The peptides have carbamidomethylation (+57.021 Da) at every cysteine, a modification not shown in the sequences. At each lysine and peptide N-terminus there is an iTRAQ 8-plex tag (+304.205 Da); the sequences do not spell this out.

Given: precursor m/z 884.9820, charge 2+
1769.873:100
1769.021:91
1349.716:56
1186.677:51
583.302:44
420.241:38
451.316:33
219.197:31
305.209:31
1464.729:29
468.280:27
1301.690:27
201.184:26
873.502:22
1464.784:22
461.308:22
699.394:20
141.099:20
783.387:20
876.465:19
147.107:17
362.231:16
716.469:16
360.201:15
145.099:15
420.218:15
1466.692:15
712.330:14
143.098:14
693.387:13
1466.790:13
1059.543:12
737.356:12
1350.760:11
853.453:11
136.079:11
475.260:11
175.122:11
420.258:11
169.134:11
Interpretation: YN[Deamidated]EAIYSTAK (99%)
Elemental formula: C66[13C]14H125N17[15N]2O25
Precursor error: -0.6 ppm
Explained intensity: 26%
Bond coverage: 6 of 9
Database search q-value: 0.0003
Measured neutral mass: 1767.949 Da
Ions assigned:
y1	451.316
y5	873.502
y8	1186.677
y9	1301.690
b1	468.280
b2	583.302
b4	783.387
b6	1059.543
precursor-17(2+)	876.465

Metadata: The biological source of the sample is Arachis hypogaea. Sample conditions: run type: fraction series; material: shell; extract: high-pH reversed-phase peptide fraction; itraq channels: mixed treatment conditions. The digest was prepared with trypsin. The data come from TripleTOF 5600.